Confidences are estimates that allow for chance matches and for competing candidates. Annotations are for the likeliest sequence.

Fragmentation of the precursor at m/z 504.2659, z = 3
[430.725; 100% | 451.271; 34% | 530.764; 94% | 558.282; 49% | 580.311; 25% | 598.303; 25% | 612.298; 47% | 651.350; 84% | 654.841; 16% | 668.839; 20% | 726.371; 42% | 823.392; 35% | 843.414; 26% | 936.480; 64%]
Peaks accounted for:
mz,ion
451.271,y3+ +YLR
580.311,y4+ +E
651.350,y5+ +A
823.392,y7+ +GD
936.480,y8+ +L
430.725,b7++
530.764,b9++ +AE
612.298,b10++ +Y
668.839,b11++ +L
558.282,b4-NH3+
843.414,b7-NH3+
Call: RRFDLGDAEYLR (confidence 0.99)
Chemical formula: C66H103N21O20
Calculated monoisotopic mass: 1509.7688 Da
Explained intensity: 87%
Precursor neutral mass: 1509.776 Da
Order not shown by the fragments: R1-D4, G6-D7

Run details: Biological source: Arabidopsis thaliana. The sample: strain: Col-0; time: 2.5 weeks growth; medium: soil, 16 hour photoperiod. The enzyme used for digestion was trypsin. Data were collected on Q Exactive.